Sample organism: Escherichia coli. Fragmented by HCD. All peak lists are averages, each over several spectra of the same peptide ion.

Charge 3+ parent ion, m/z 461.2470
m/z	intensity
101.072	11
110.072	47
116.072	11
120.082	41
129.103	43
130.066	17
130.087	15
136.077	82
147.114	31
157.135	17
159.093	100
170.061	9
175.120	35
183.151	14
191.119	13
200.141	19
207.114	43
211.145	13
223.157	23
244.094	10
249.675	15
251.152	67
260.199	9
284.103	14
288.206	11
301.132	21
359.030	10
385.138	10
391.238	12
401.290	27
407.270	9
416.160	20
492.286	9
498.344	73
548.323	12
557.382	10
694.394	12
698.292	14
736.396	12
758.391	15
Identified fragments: 159.093 [imm W], 136.077 [imm Y], 129.103 [y1-H2O], 207.114 [a2], 120.082 [imm F], 147.114 [y1], 130.087 [y1-NH3], 391.238 [y3], 492.286 [y4]
Interpretation: AYWNNLKTPFK, 0.90
Matched intensity: 38%; Protein match: Glucans biosynthesis protein G (mdoG, P33136); Protein positions: 69-79; Organism: Escherichia coli